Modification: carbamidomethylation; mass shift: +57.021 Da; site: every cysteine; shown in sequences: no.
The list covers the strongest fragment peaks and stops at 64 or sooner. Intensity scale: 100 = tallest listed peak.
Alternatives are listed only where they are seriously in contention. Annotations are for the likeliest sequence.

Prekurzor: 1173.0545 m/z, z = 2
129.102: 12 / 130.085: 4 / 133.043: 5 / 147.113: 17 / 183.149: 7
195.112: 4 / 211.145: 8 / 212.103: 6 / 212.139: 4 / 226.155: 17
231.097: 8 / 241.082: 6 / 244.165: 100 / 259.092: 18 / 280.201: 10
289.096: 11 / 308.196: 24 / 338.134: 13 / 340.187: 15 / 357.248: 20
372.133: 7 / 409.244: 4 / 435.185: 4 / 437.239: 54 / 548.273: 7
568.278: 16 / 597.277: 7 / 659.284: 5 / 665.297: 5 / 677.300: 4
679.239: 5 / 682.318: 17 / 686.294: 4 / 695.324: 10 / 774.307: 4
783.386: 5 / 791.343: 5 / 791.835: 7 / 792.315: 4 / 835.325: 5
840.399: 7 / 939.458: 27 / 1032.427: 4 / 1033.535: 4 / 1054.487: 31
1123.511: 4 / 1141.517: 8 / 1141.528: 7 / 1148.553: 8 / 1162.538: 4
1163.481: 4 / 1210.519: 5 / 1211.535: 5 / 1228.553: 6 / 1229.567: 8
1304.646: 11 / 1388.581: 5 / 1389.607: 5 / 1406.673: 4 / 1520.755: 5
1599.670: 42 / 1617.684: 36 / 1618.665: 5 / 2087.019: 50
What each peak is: 244.17 = y2, 437.24 = EPPL internal, 2087.02 = y19, 308.20 = PPL internal, 357.25 = y3, 259.09 = b2, 226.16 = y2-H2O, 682.32 = PPLEMN internal, 147.11 = y1, 568.28 = PPLEM internal, 340.19 = PLE internal, 338.13 = b3-H2O, 129.10 = y1-H2O, 1304.65 = y12, 695.32 = b6, 1148.55 = y10, 231.10 = a2, 548.27 = b5-H2O, 241.08 = b2-H2O, 133.04 = imm(C(cam)), 130.09 = y1-NH3, 435.19 = b4-H2O, 1033.54 = y9
Best candidate: EEPPLEMNTGVDSSCQTIIPK (very likely)
Calculated mass: 2344.0927 Da | Precursor mass error: +0.8 ppm | Backbone bonds with an ion: 8 of 20 | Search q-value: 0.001 | Neutral mass: 2344.094 Da | Order not shown by the fragments: P3-E6, M7-T9, G10-V11, S13-I18

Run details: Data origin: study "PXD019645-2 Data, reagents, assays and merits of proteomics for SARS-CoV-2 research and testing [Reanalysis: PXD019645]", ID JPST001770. Peptides were generated by digestion with trypsin. The spectra were recorded on Orbitrap Fusion Lumos.